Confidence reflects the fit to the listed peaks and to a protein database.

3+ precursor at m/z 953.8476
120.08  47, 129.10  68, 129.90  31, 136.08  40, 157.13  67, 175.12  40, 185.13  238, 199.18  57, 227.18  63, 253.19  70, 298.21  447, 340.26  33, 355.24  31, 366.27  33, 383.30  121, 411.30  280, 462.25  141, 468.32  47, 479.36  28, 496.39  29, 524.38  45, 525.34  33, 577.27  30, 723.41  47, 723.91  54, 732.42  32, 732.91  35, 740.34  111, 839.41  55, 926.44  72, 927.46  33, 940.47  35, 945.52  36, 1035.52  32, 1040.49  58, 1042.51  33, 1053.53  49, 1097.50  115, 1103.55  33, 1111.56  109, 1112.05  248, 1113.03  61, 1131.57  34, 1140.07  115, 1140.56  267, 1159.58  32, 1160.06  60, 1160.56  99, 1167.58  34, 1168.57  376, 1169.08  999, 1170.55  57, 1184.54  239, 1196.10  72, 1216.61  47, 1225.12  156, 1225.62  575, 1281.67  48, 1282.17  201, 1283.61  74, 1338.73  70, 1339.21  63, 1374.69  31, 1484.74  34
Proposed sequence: IALLLGGPGAEREVSLVSGNSVYDALCR
ID confidence: fairly confident, 90%
Mods: none
Formula: C124H207N35O40S
Mass error: +8.7 ppm
Intensity explained: 73%
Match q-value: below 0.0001
Peak annotations: y23^2 13C 1169.08 | b3 298.21 | y23^2 1168.57 | b4 411.30 | y22^2 13C 1140.56 | y21^2 13C 1112.05 | y11 1184.54 | b2 185.13 | y24^2 1225.12 | y4 462.25 | a4 383.30 | y22^2 1140.07 | y10 1097.50 | y6 740.34 | y21^2 1111.56 | y23-NH3^2 13C 1160.56 | y12 1283.61 | y8 926.44 | a2 157.13 | internal LL 227.18 | y23-NH3^2 1160.06 | y9 1040.49 | internal LL-CO 199.18 | y7 839.41 | b15-H2O^2 13C 723.91 | y25^2 1281.67 | b15-H2O^2 723.41 | y24-NH3^2 1216.61 | b5 524.38 | y1 175.12 | imm Y 136.08 | internal LLL 340.26 | y23-H2O^2 1159.58 | b15^2 732.42 | y5 577.27 | a5 496.39

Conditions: Organism of origin: Akkermansia muciniphila ATCC BAA-835. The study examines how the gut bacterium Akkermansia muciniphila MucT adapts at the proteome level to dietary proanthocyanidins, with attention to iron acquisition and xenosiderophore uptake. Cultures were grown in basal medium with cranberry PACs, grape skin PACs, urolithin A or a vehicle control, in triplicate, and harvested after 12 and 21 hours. Experimental condition: strain: MucT (ATCC BAA-835); material: cells; medium: basal medium; treatment: vehicle control; time: 21 h. The peptides result from digestion with trypsin. Measured on Orbitrap Exploris 480 (HCD).